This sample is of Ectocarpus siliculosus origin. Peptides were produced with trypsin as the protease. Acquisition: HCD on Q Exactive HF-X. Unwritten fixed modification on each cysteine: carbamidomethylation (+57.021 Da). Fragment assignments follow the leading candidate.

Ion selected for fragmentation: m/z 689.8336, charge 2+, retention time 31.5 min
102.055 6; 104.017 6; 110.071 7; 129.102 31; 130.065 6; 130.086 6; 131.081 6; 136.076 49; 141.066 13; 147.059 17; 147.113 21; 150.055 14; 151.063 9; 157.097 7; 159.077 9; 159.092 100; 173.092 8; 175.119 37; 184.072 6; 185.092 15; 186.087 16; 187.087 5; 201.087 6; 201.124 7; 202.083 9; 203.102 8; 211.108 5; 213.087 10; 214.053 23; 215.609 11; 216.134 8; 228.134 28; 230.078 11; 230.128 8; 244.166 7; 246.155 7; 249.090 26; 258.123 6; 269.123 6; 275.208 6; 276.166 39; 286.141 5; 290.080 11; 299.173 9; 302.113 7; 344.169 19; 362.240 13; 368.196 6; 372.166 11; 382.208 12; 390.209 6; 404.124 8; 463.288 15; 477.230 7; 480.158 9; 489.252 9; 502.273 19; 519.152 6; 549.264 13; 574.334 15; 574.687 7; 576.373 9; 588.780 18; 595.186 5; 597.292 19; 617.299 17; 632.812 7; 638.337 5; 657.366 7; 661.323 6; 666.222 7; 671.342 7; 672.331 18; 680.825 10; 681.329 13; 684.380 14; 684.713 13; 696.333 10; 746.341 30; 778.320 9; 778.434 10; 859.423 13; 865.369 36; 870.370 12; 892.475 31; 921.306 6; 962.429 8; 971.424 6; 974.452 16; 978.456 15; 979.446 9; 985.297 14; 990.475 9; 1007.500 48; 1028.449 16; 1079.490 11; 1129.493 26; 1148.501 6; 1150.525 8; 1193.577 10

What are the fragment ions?
mz,ion
147.113,y1 +K
275.208,y2 +K
362.240,y3 +S
463.288,y4 +T
576.373,y5 +L
778.434,y7 +SD
892.475,y8 +N
1007.500,y9 +D
1193.577,y10 +W
597.292,y10++
632.812,y11++ +A
661.323,y12++ +G
186.087,b3 +GGA
372.166,b4 +W
129.102,y1-H2O
130.086,y1-NH3
990.475,y9-NH3
588.780,y10-NH3++
344.169,a4
680.825,p-H2O++
159.092,immonium W
681.329,p-H2O++ isotope

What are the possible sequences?
GGAWDNSDLTSKK (confidence 0.99)

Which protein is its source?
MRPL25 domain-containing protein (Esi_0058_0050, D7G4S4), residues 117 to 129.